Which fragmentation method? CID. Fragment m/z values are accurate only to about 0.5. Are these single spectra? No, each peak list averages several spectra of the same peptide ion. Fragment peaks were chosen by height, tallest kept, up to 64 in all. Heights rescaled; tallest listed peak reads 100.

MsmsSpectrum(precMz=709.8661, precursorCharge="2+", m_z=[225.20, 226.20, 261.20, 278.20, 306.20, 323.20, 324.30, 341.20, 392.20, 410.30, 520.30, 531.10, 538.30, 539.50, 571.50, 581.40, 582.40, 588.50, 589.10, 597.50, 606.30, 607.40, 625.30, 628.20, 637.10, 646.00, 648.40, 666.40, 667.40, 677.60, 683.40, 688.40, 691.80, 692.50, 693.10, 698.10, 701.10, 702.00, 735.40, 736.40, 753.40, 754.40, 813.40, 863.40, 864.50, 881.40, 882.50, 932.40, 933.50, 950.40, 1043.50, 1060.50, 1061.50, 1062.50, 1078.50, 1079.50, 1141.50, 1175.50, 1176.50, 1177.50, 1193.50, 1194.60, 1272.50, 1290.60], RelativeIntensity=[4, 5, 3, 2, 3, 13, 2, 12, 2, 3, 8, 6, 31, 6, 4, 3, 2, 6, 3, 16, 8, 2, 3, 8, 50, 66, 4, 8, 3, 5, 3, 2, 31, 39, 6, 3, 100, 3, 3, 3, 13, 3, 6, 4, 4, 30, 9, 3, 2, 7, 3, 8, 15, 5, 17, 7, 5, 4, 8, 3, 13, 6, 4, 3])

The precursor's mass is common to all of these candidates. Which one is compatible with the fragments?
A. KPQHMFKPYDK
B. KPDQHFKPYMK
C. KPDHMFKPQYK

B. Count of matched b and y ions: 7 for A, 19 for B and 10 for C.

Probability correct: 0.99
Explained peaks: 226.20 = b2, 261.20 = y2-NH3, 278.20 = y2, 323.20 = b3-H2O, 341.20 = b3, 520.30 = y4-H2O, 538.30 = y4, 597.50 = y9^2, 606.30 = b5, 607.40 = b5 13C, 637.10 = b10^2 or y10-H2O^2, 646.00 = y10^2, 648.40 = y5-H2O, 666.40 = y5, 667.40 = y5 13C, 701.10 = precursor-H2O^2, 735.40 = b6-H2O, 753.40 = b6, 754.40 = b6 13C, 813.40 = y6, 863.40 = b7-H2O, 881.40 = b7, 882.50 = b7 13C, 950.40 = y7, 1060.50 = y8-H2O, 1061.50 = y8-NH3, 1062.50 = y8-NH3 13C, 1078.50 = y8, 1079.50 = y8 13C, 1141.50 = b9, 1175.50 = y9-H2O, 1176.50 = y9-NH3, 1177.50 = y9-NH3 13C, 1193.50 = y9, 1194.60 = y9 13C, 1290.60 = y10